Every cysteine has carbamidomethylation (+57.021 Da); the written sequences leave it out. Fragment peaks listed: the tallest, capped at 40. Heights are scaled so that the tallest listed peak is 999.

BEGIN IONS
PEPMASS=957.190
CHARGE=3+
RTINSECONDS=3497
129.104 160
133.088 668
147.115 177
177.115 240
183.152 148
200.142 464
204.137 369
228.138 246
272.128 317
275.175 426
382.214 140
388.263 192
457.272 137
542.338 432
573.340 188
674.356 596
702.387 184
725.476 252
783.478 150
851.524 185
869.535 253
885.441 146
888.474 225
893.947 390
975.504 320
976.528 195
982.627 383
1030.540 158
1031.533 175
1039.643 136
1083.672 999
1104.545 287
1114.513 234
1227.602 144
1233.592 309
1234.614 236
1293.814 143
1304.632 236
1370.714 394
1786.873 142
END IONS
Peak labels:
  147.115 y(1)
  204.137 y(2)
  275.175 y(3)
  388.263 y(4)
  573.340 y(6)
  702.387 y(7)
  888.474 y(8)
  975.504 y(9)
  1104.545 y(10)
  1233.592 y(11)
  1304.632 y(12)
  1786.873 y(17)
  893.947 y(17)^2
  725.476 b(7)
  869.535 b(9)
  982.627 b(10)
  1083.672 b(11)
  542.338 b(11)^2
  1293.814 b(13)
  129.104 y(1)-H2O
  885.441 y(17)-NH3^2
  851.524 b(9)-H2O
  382.214 int(PLGN)
Best candidate: RVVITGVGSITPLGNTAEESWENALAGK, 0.99
PTMs: none
Formula: C125H205N35O42
Matched intensity: 58%
Backbone bonds with an ion: 16 of 27
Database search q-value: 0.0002
Source protein: 3-oxoacyl-[acyl-carrier-protein] synthase 2 (fabF, A0A1D2KUI8)
Measured neutral mass: 2868.548 Da

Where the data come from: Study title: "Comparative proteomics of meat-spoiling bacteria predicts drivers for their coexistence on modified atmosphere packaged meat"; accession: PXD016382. Experimental condition: material: bacterial cells; medium: meat simulation medium; time: exponential growth phase. Peptides were generated by digestion with trypsin. The instrument in this experiment was Q Exactive HF-X; ions were fragmented by HCD.